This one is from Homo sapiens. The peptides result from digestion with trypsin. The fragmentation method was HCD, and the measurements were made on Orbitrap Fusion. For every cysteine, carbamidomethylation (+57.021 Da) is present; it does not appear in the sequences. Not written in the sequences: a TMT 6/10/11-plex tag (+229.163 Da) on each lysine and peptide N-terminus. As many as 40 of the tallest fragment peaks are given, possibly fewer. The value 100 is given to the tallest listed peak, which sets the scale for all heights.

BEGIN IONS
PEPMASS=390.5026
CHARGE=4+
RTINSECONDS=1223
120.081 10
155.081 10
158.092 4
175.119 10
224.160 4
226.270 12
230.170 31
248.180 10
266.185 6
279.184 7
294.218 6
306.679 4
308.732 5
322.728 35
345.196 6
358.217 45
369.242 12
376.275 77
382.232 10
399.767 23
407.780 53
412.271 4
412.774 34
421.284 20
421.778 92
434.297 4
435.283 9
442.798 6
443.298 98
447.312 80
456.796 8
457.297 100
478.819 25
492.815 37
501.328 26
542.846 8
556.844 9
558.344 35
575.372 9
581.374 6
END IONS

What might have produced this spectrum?
1. KGPTAAQAK [0.99]

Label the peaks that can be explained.
457.297: b5 2+ | 421.778: b4 2+ | 447.312: y2 | 376.275: y1 | 492.815: b6 2+ | 558.344: y3-NH3 | 322.728: b2 2+ | 412.774: b4-H2O 2+ | 230.170: tag ion | 155.081: GP internal | 575.372: y3 | 556.844: b7 2+ | 294.218: b1 2+ | 224.160: y2 2+

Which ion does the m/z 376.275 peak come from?
The ion at m/z 376.275 is y1, corresponding to the last residue (K), charge 1+.

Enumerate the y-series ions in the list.
y1, y2 and y3.

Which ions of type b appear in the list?
b1, b2, b4, b5, b6 and b7.